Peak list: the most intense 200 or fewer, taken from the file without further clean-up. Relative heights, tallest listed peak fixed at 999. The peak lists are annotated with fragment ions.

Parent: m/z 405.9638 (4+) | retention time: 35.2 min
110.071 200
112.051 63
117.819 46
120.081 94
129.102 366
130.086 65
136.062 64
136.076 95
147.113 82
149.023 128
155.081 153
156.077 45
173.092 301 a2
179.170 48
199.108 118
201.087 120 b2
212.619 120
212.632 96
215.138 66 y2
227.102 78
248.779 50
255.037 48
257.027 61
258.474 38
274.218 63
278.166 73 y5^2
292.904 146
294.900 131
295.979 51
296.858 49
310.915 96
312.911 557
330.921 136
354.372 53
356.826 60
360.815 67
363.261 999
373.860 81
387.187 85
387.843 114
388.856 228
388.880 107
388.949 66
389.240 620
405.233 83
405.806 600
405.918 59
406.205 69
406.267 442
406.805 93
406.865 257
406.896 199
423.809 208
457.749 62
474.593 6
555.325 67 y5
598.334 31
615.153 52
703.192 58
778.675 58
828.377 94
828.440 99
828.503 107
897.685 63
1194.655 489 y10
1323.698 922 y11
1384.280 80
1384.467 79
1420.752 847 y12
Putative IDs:
- AEPEEERPKPSRPV	90%
Modifications: none; Elemental formula: C69H113N21O24; Error: -0.4 ppm; Intensity explained: 25%; Bond coverage: 5 of 13; Organism: Homo sapiens

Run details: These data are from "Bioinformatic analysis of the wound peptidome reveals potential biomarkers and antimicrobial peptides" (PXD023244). Sample: Homo sapiens. Recorded for this sample: material: wound fluid; method: Q Exactive HF-X, label free, data-dependent acquisition. The peptides were not produced by a protease digestion step.